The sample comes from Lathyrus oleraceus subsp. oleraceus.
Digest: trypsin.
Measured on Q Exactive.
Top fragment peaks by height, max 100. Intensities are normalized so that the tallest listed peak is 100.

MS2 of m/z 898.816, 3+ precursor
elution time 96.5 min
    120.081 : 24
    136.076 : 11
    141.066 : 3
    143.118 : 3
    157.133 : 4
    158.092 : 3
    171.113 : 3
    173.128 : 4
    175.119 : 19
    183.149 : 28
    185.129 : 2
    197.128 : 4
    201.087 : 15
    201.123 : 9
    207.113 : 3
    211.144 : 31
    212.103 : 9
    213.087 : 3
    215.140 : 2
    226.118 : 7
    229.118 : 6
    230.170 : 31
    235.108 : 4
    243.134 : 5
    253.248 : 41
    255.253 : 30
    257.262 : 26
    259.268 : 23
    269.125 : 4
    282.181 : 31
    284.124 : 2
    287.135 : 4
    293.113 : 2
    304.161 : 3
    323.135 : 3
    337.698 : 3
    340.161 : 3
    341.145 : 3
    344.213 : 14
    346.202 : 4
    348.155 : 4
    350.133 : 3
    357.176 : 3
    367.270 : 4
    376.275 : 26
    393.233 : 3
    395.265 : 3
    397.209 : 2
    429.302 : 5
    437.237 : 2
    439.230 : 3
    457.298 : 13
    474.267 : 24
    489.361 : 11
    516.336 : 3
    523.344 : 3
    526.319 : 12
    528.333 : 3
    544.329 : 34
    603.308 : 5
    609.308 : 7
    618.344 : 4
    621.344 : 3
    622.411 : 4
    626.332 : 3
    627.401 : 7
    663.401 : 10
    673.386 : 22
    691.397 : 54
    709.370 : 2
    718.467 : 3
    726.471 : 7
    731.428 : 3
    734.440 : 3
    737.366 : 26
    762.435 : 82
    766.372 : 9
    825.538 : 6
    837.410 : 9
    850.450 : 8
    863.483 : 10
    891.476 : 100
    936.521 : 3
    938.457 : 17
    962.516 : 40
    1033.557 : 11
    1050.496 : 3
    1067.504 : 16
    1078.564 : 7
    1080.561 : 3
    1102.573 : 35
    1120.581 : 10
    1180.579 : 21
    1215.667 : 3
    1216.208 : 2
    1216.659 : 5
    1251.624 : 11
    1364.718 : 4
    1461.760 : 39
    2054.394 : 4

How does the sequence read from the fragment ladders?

The precursor, m/z 898.816 with charge state 3+, has neutral mass 2693.426 Da.

y series | from C-terminus | start H2O + H+ (19.018):
y1 175.119: +156.101 = R
y2 304.161: +129.042 = E
y4 474.267: +170.106 = a gap consistent with A + V, or G + L/I
y5 603.308: +129.041 = E
y6 766.372: +163.064 = Y
y7 837.410: +71.038 = A
y8 938.457: +101.047 = T
y9 1067.504: +129.047 = E
y10 1180.579: +113.075 = L/I
y11 1251.624: +71.045 = A
y13 1461.760: +210.136 = a gap consistent with L/I + P
Last y -> MH+ (whole peptide): 1232.67 = unidentified residues

The b ions, taken from the N-terminus, build up from a proton (1.007):
b1 344.213: +343.206 = N with the terminal +229.16
b2 457.298: +113.085 = L/I
b3 544.329: +87.031 = S
b4 691.397: +147.068 = F
b5 762.435: +71.038 = A
b6 891.476: +129.041 = E
b7 962.516: +71.040 = A
b8 1033.557: +71.041 = A
b9 1120.581: +87.024 = S

b 1120.581 plus y 1461.760 differs from the neutral mass plus two protons by 113.10 = L/I

What the steps support is (+229.16)-NLSFAEAASL(210.136 Da)ALETAYE(170.106 Da)ER; they leave the rest open. I and L are not distinguished.

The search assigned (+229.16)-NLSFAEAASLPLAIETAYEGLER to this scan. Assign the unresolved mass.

210.136 = PL (calculated 210.137)
170.106 = GL (calculated 170.106)
The peptide's calculated mass is 2693.412 Da.

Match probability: 99%
Labelled peaks: 120.081 imm(F) | 136.076 imm(Y) | 143.118 int GL-CO | 157.133 int LA-CO | 158.092 y1-NH3 | 171.113 int GL | 173.128 int LS-CO | 175.119 y1 | 183.149 int LP-CO | 185.129 int LA | 201.087 int AE | 201.123 int LS | 207.113 int SF-CO | 211.144 int LP | 215.140 int IE-CO | 230.170 whole tag | 235.108 int SF | 243.134 int IE | 282.181 int PLA | 287.135 y2-NH3 | 293.113 int YE | 304.161 y2 | 344.213 b1 | 348.155 int FAE | 350.133 int YEG | 395.265 int LPLA | 429.302 a2 | 457.298 b2 | 474.267 y4 | 516.336 a3 | 526.319 b3-H2O | 544.329 b3 | 603.308 y5 | 663.401 a4 | 673.386 b4-H2O | 691.397 b4 | 734.440 a5 | 762.435 b5 | 766.372 y6 | 837.410 y7 | 863.483 a6 | 891.476 b6 | 938.457 y8 | 962.516 b7 | 1033.557 b8 | 1067.504 y9 | 1102.573 b9-H2O | 1120.581 b9 | 1180.579 y10 | 1215.667 b10-H2O | 1251.624 y11 | 1461.760 y13